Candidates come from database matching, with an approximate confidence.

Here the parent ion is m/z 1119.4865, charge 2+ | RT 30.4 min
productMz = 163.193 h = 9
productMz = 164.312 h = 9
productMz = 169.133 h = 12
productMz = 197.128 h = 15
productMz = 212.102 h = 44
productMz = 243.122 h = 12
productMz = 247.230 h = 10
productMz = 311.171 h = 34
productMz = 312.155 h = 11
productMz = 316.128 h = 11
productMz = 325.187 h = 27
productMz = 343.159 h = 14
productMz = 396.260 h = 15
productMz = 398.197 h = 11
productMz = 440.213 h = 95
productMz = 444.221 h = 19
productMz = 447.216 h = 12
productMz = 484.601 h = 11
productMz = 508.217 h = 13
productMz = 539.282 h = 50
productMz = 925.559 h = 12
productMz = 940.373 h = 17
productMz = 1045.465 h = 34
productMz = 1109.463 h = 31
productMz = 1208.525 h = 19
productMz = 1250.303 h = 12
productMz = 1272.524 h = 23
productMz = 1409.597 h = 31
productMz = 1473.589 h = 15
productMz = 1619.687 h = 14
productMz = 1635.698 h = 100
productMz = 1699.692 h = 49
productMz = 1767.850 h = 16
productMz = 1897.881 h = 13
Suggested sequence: VPNIDPESNYSNSNAQGM[+15.9949]ER, probability 90%
Calculated monoisotopic mass: 2236.9655 Da; Explained intensity: 71%; Backbone bonds with an ion: 7 of 19; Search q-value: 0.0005; Organism: Flavobacterium johnsoniae; Order taken from the database: V1-P2, I4-D5, P6-E7, S8-N9, S11-Q16, G17-R20
Matched peaks:
m/z 169.133: a2
m/z 197.128: b2
m/z 311.171: b3
m/z 325.187: internal PNI
m/z 343.159: internal NID
m/z 440.213: internal PNID
m/z 444.221: y4-CH4SO
m/z 508.217: y4
m/z 539.282: b5
m/z 1045.465: y10-CH4SO
m/z 1109.463: y10
m/z 1208.525: y11-CH4SO
m/z 1272.524: y11
m/z 1409.597: y13-CH4SO
m/z 1473.589: y13
m/z 1635.698: y15-CH4SO
m/z 1699.692: y15

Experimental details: Material from Flavobacterium johnsoniae UW101 was analysed. The sample: strain: UW101; extract: SDS-PAGE gel bands, trypsin digest. The protease here was trypsin. Instrument = Orbitrap Fusion Lumos.